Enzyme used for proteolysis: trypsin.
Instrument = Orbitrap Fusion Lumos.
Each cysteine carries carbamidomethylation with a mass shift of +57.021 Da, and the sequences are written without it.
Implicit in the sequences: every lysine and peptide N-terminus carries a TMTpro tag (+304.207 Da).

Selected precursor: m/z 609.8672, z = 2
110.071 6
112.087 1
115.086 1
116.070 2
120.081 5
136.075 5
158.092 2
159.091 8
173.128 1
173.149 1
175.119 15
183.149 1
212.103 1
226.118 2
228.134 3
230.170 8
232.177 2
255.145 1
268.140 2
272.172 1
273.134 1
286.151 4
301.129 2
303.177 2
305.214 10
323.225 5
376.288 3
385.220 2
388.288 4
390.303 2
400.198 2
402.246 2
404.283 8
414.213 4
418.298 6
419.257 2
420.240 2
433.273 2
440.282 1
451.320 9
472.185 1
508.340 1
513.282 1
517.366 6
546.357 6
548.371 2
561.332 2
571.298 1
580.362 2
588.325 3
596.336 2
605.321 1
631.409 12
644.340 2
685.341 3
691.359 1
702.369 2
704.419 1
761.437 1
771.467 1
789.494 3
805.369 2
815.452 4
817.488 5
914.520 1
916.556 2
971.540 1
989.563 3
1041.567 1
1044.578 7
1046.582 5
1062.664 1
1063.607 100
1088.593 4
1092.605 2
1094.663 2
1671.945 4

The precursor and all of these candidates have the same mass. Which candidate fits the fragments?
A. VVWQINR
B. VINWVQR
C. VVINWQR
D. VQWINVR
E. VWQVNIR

B, which is VINWVQR.

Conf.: firm, 99%
Labelled peaks:
y1 +R 175.119
y2 +Q 303.177
y3 +V 402.246
y4 +W 588.325
y5 +N 702.369
y6 +I 815.452
b1 +V 404.283
b2 +I 517.366
b3 +N 631.409
b4 +W 817.488
b5 +V 916.556
y1-NH3 158.092
y2-NH3 286.151
y3-NH3 385.220
y4-NH3 571.298
y5-NH3 685.341
a1 376.288
a4 789.494
internal NWV 400.198
internal INW 414.213
internal INWV 513.282
imm. R-NH3 112.087
imm. W 159.091
intact tag 305.214